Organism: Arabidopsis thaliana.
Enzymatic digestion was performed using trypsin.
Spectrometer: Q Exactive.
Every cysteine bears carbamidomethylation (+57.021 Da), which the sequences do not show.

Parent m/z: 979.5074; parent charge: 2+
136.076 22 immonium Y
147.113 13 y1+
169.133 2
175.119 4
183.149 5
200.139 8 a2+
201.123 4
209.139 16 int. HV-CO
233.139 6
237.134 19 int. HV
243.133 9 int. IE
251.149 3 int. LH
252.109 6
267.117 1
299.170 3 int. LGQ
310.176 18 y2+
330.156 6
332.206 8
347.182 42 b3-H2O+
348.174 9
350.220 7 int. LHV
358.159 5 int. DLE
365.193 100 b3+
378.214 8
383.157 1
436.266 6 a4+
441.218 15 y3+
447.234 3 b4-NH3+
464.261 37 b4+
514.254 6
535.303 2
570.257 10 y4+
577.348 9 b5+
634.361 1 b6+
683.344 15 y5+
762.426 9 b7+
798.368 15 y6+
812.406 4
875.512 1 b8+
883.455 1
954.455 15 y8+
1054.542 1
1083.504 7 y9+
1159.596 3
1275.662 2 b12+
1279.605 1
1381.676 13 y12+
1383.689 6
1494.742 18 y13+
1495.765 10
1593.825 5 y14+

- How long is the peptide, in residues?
  A total of 17 residues.

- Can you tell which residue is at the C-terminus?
  Lysine (K)

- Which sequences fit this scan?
  NLHVLGQIEGVDLEMYK
Probability correct: 99%

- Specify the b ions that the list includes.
  b3, b4, b5, b6, b7, b8 and b12.

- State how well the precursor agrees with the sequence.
  Error in ppm: +1.2 (calculated m/z 979.5062).